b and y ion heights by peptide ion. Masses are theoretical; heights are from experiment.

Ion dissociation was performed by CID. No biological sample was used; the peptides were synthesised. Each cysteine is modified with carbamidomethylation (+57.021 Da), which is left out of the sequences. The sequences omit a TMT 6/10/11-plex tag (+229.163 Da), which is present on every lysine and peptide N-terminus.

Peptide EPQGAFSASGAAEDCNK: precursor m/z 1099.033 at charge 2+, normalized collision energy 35
359.213 23 b1
376.276 11 y1
456.266 1 b2
490.319 6 y2
584.324 14 b3
641.346 17 b4
650.349 100 y3
712.383 21 b5
765.376 31 y4
859.451 26 b6
894.419 24 y5
919.931 82 y16²⁺
946.483 23 b7
965.456 35 y6
1017.520 19 b8
1036.493 12 y7
1104.552 3 b9
1161.574 8 b10
1180.547 42 y9
1232.611 18 b11
1251.584 26 y10
1303.648 11 b12
1338.616 36 y11
1432.691 12 b13
1485.684 31 y12
1547.718 53 b14
1556.721 7 y13
1613.743 18 y14
1707.748 2 b15
1741.801 2 y15
1821.791 9 b16
1838.854 45 y16

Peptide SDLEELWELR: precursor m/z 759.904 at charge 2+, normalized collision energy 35
288.203 64 y2
317.202 11 b1
417.246 4 y3
432.229 96 b2
544.293 1 y8²⁺
545.313 18 b3
603.325 14 y4
674.356 58 b4
716.409 66 y5
803.398 95 b5
845.452 40 y6
916.482 100 b6
974.494 21 y7
1087.578 96 y8
1102.562 39 b7
1202.605 16 y9
1231.604 95 b8
1344.688 19 b9

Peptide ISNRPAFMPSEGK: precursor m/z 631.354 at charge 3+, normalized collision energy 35
343.254 6 b1
350.719 10 b4²⁺
373.716 12 y5²⁺
376.276 4 y1
430.286 3 b2
433.297 25 y2
434.764 5 b6²⁺
439.236 2 y6²⁺
508.298 10 b7²⁺
544.329 6 b3
562.340 10 y3
573.818 31 b8²⁺
596.815 4 y9²⁺
622.345 6 b9²⁺
649.372 13 y4
665.861 6 b10²⁺
674.866 3 y10²⁺
700.430 4 b4
730.382 2 b11²⁺
731.887 5 y11²⁺
746.425 51 y5
758.893 6 b12²⁺
775.403 18 y12²⁺
868.520 100 b6
877.465 7 y6
1015.589 2 b7
1024.533 2 y7
1146.629 6 b8
1192.623 8 y9

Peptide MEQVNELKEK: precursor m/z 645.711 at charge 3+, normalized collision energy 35
361.211 18 b1
376.276 36 y1
431.792 14 y3²⁺
488.334 100 y4²⁺
490.253 36 b2
505.318 32 y2
552.855 18 y5²⁺
609.877 32 y6²⁺
618.312 32 b3
659.411 18 y7²⁺
715.908 41 b8²⁺
717.380 23 b4
723.440 36 y8²⁺
780.429 64 b9²⁺
787.961 59 y9²⁺
831.423 14 b5
862.576 18 y3
960.466 41 b6
975.660 9 y4
1073.550 9 b7
1218.746 5 y6

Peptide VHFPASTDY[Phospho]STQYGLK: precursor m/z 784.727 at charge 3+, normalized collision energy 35
307.187 1 b3²⁺
329.239 3 b1
355.713 2 b4²⁺
376.276 61 y1
391.232 8 b5²⁺
419.255 3 y5²⁺
434.748 2 b6²⁺
466.298 9 b2
485.271 2 b7²⁺
489.360 24 y2
513.295 1 y7²⁺
542.785 15 b8²⁺
546.381 100 y3
613.366 25 b3
664.300 35 b9²⁺
692.323 3 y9²⁺
707.816 22 b10²⁺
709.445 89 y4
710.419 31 b4
742.847 7 y10²⁺
758.340 26 b11²⁺
821.882 4 y12²⁺
822.369 87 b12²⁺
837.503 21 y5
868.488 4 b6
870.408 14 y13²⁺
903.901 99 b13²⁺
932.411 57 b14²⁺
938.551 13 y6
943.942 10 y14²⁺
969.536 3 b7
988.953 57 b15²⁺
1012.472 2 y15²⁺
1025.583 11 y7
1084.562 4 b8
1268.613 5 y8
1327.592 5 b9
1414.624 7 b10
1515.672 2 b11

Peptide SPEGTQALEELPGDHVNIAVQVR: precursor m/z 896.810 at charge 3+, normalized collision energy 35
317.202 7 b1
343.221 1 y6²⁺
402.246 8 y3
449.777 2 y8²⁺
501.314 8 y4
518.307 13 y9²⁺
543.298 13 b3
572.352 28 y5
575.820 2 y10²⁺
600.319 8 b4
604.331 3 y11²⁺
652.857 100 y12²⁺
685.436 12 y6
701.367 10 b5
709.399 30 y13²⁺
773.920 3 y14²⁺
799.478 36 y7
829.425 27 b6
838.442 2 y15²⁺
898.547 1 y8
900.462 18 b7
930.502 3 y17²⁺
945.476 13 b16²⁺
994.532 1 y18²⁺
1002.497 12 b17²⁺
1013.547 22 b8
1035.606 14 y9
1059.039 17 b18²⁺
1142.589 10 b9
1144.092 13 b20²⁺
1150.633 4 y10
1186.614 11 y22²⁺
1207.654 11 y11
1257.656 5 b22²⁺
1271.632 27 b10
1304.707 88 y12
1384.716 36 b11
1417.791 6 y13
1546.834 2 y14
1653.817 3 b14

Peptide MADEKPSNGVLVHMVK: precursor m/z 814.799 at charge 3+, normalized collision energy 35
361.211 2 b1
372.225 6 y4²⁺
376.276 26 y1
421.760 1 y5²⁺
432.248 5 b2
475.344 30 y2
478.302 6 y6²⁺
517.291 9 b5²⁺
527.836 2 y7²⁺
547.275 41 b3
565.818 3 b6²⁺
606.385 54 y3
609.334 8 b7²⁺
613.368 5 y9²⁺
656.884 4 y10²⁺
666.355 22 b8²⁺
676.317 20 b4
694.866 32 b9²⁺
705.410 7 y11²⁺
743.444 65 y4
744.400 100 b10²⁺
800.942 73 b11²⁺
842.512 29 y5
850.476 84 b12²⁺
884.039 22 y12²⁺
919.006 48 b13²⁺
948.561 64 y13²⁺
955.596 24 y6
984.526 18 b14²⁺
1006.074 5 y14²⁺
1033.575 18 b5
1041.593 3 y15²⁺
1054.664 3 y7
1111.686 6 y8
1312.761 1 y10
1331.703 3 b8
1409.814 9 y11
1487.793 3 b10
1600.877 3 b11
1699.945 3 b12

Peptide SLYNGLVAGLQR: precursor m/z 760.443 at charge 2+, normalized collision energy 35
303.178 6 y2
317.202 50 b1
416.262 9 y3
430.286 62 b2
473.283 29 y4
544.320 62 y5
545.804 21 y10²⁺
593.350 56 b3
602.346 9 y11²⁺
643.389 38 y6
707.393 65 b4
764.414 29 b5
813.494 56 y8
877.498 100 b6
927.537 76 y9
976.567 94 b7
1047.604 59 b8
1090.600 97 y10
1104.625 38 b9
1203.684 44 y11
1217.709 24 b10
1345.768 32 b11

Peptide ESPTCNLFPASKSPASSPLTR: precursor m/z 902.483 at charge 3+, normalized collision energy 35
287.171 1 y5²⁺
330.687 6 y6²⁺
359.213 17 b1
366.206 2 y7²⁺
389.251 3 y3
414.732 4 y8²⁺
446.245 19 b2
486.303 10 y4
543.298 3 b3
573.336 6 y5
636.877 10 y10²⁺
644.345 12 b4
660.367 9 y6
680.393 20 y11²⁺
715.912 9 y12²⁺
731.405 9 y7
764.438 96 y13²⁺
804.376 7 b5
828.457 36 y8
837.972 22 y14²⁺
894.514 16 y15²⁺
895.979 2 b12²⁺
915.489 22 y9
918.419 17 b6
939.495 19 b13²⁺
951.536 4 y16²⁺
1023.540 10 b15²⁺
1031.503 29 b7
1067.056 6 b16²⁺
1082.075 7 y18²⁺
1110.572 12 b17²⁺
1130.601 39 y19²⁺
1174.118 43 y20²⁺
1178.571 46 b8
1215.641 7 b19²⁺
1266.164 35 b20²⁺
1272.747 9 y10
1275.624 100 b9
1346.661 6 b10
1359.779 9 y11
1430.816 7 y12
1433.693 4 b11
1527.869 48 y13
1674.938 6 y14

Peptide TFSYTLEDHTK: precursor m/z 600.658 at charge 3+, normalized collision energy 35
239.165 2 y2²⁺
307.695 27 y3²⁺
331.218 4 b1
365.208 18 y4²⁺
376.276 50 y1
429.730 5 y5²⁺
477.323 100 y2
478.286 39 b2
486.272 12 y6²⁺
565.318 12 b3
614.382 26 y3
618.327 2 y8²⁺
662.325 43 b9²⁺
712.848 16 b10²⁺
728.382 15 b4
729.409 31 y4
735.377 9 y10²⁺
829.429 27 b5
858.452 10 y5
942.513 11 b6
971.536 2 y6
1071.556 18 b7
1072.584 23 y7
1186.583 29 b8

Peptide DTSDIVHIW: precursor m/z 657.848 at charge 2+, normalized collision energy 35
318.181 3 y2
455.240 5 y3
485.753 6 y8²⁺
499.261 100 b7²⁺
555.803 53 b8²⁺
648.304 7 b4
667.393 2 y5
761.388 7 b5
860.456 41 b6
997.515 6 b7

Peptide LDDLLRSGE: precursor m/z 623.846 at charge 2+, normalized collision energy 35
205.082 1 y2
292.114 2 y3
343.254 7 b1
448.215 4 y4
458.281 42 b2
478.292 25 b6²⁺
521.808 5 b7²⁺
550.319 12 b8²⁺
561.299 4 y5
573.308 100 b3
674.383 97 y6
686.392 20 b4
789.410 38 y7
799.476 17 b5
904.437 12 y8

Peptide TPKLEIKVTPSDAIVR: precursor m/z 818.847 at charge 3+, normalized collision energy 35
229.658 2 y4²⁺
287.171 2 y5²⁺
331.218 6 b1
393.268 1 b3²⁺
429.738 1 y8²⁺
458.309 36 y4
514.331 5 b5²⁺
570.873 2 b6²⁺
573.336 8 y5
657.901 5 y10²⁺
660.367 2 y6
714.443 25 y11²⁺
749.502 18 b7²⁺
757.420 16 y7
778.964 3 y12²⁺
785.529 6 b3
799.036 20 b8²⁺
835.506 6 y13²⁺
849.560 13 b9²⁺
858.468 10 y8
898.087 1 b10²⁺
898.613 3 b4
941.603 3 b11²⁺
957.536 8 y9
999.116 100 b12²⁺
1014.135 2 y14²⁺
1027.655 16 b5
1034.635 14 b13²⁺
1062.661 61 y15²⁺
1091.177 19 b14²⁺
1140.739 29 b6
1314.794 2 y10
1427.878 2 y11

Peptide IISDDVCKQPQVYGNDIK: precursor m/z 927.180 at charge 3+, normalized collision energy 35
343.254 10 b1
376.276 14 y1
456.338 12 b2
489.360 55 y2
543.370 3 b3
604.387 6 y3
631.851 11 y9²⁺
658.397 32 b4
695.394 24 b8²⁺
695.880 9 y10²⁺
718.430 7 y4
759.424 100 b9²⁺
773.424 40 b5
775.451 30 y5
807.950 5 b10²⁺
872.493 59 b6
874.509 17 y11²⁺
938.514 30 y6
954.524 10 y12²⁺
1003.045 15 b13²⁺
1004.059 46 y13²⁺
1031.556 6 b14²⁺
1032.523 7 b7
1037.583 13 y7
1061.572 47 y14²⁺
1088.577 4 b15²⁺
1119.085 5 y15²⁺
1146.091 98 b16²⁺
1162.601 24 y16²⁺
1165.641 2 y8
1202.633 18 b17²⁺
1219.144 37 y17²⁺
1262.694 53 y9
1389.781 4 b8
1390.753 8 y10
1517.840 15 b9
1742.951 1 b11
1748.011 2 y11